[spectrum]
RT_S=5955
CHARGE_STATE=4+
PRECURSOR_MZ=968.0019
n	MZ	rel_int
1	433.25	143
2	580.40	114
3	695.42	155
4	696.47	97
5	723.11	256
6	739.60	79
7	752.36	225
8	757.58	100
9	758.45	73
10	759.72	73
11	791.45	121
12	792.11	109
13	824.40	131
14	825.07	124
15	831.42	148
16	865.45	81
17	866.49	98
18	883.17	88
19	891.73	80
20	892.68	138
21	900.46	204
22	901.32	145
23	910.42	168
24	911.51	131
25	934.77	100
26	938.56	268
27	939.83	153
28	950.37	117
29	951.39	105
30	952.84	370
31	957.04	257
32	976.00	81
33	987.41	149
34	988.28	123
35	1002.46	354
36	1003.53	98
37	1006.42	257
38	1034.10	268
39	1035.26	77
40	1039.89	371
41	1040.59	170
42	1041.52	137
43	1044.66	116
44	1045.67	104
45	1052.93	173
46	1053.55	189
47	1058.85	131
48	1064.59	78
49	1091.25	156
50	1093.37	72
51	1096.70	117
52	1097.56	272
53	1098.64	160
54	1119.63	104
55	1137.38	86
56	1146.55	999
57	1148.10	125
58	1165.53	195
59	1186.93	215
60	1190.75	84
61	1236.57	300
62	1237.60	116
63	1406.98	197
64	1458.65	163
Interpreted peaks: {"y2": 433.25, "y3": 580.40, "y4": 695.42, "b16^3": 739.60, "y5": 752.36, "y14^2": 891.73, "b6": 900.46, "b6 isotope": 901.32, "y7": 910.42, "b22^3": 987.41, "b23^3": 1006.42, "y24^3 or b24^3": 1039.89, "b15^2": 1044.66, "b17^2": 1137.38, "b27^3": 1146.55, "b28^3": 1165.53, "b18^2": 1186.93, "b19^2": 1236.57, "b21^2": 1406.98}
Best match: [TMT6plex]-AHADEFPLTTDSSEK[TMT6plex]QGVVC[Nethylmaleimide]IFGTGDFGK[TMT6plex]
Estimated probability: 99%
Close rivals: none found
Chemical formula: C164[13C]12H269N38[15N]3O54S | Precursor error: +4.8 ppm | Explained intensity: 39% | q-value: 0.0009 | Protein's organism: Mus musculus | Measured neutral mass: 3867.978 Da

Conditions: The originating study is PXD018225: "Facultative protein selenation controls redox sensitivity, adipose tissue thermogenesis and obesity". The origin of the sample is Mus musculus. The study developed a mass spectrometric method to detect selenium incorporated into proteins in place of sulfur, focusing on thermogenic adipose tissue in mice. It examined facultative selenocysteine incorporation at cysteine sites such as UCP1 C253 and the effect of dietary selenium supplementation. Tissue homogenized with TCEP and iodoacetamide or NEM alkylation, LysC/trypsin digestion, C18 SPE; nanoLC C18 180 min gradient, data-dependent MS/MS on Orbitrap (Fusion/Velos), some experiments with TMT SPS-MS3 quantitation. The digesting enzyme was trypsin. How were the spectra acquired? On LTQ Orbitrap Velos, using CID. MS2 resolution: low (0.5 m/z tolerance).